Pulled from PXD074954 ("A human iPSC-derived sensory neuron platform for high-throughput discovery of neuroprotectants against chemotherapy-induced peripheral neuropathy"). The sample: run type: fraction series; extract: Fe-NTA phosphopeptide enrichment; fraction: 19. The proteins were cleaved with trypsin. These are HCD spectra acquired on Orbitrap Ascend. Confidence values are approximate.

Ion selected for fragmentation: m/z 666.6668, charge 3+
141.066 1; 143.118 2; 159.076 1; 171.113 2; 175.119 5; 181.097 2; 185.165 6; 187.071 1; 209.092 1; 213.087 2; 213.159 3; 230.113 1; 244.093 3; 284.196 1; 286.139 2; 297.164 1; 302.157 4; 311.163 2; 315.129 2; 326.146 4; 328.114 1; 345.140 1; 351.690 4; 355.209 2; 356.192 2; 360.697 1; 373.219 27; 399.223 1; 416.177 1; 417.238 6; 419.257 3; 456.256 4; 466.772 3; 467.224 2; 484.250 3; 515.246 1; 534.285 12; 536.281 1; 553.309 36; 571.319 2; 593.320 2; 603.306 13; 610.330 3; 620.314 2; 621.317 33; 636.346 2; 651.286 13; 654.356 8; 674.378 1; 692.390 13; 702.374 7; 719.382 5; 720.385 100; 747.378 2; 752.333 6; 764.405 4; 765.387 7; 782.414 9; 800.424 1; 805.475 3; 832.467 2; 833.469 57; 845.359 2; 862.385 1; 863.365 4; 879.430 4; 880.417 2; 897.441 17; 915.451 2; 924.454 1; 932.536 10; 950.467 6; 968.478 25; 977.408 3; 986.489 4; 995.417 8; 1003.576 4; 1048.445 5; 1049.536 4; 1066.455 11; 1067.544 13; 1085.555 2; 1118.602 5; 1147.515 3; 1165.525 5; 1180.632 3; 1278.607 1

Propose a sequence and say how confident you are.
[TMTpro]-NDSVIVADQTPT[Phospho]PTR (confidence 0.99)

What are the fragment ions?
- 143.118: internal VA-CO
- 159.076: internal AD-CO
- 171.113: internal VA
- 175.119: y1
- 185.165: internal VI-CO
- 187.071: internal AD
- 213.159: internal VI
- 230.113: internal QT
- 244.093: internal DQ
- 284.196: internal IVA
- 286.139: internal VAD
- 315.129: internal ADQ
- 326.146: y5++
- 345.140: internal DQT
- 355.209: y3-H2O
- 356.192: y3-NH3
- 373.219: y3
- 399.223: internal IVAD
- 416.177: internal ADQT
- 419.257: b1
- 456.256: y4-H3PO4
- 534.285: b2
- 553.309: y5-H3PO4
- 593.320: a3
- 603.306: b3-H2O
- 621.317: b3
- 651.286: y5
- 654.356: y6-H3PO4
- 692.390: a4
- 702.374: b4-H2O
- 720.385: b4
- 752.333: y6
- 782.414: y7-H3PO4
- 805.475: a5
- 833.469: b5
- 862.385: y7-H2O
- 863.365: y7-NH3
- 897.441: y8-H3PO4
- 932.536: b6
- 968.478: y9-H3PO4
- 977.408: y8-H2O
- 995.417: y8
- 1003.576: b7
- 1048.445: y9-H2O
- 1066.455: y9
- 1067.544: y10-H3PO4
- 1118.602: b8
- 1147.515: y10-H2O
- 1165.525: y10
- 1180.632: y11-H3PO4
- 1278.607: y11

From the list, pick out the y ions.
y1, y3, y5, y6, y8, y9, y10 and y11.

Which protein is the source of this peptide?
Cyclic AMP-dependent transcription factor ATF-2 (ATF2, P15336), residues 60 to 74.

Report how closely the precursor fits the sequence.
Theoretical m/z = 666.6670, thus error = -0.3 ppm.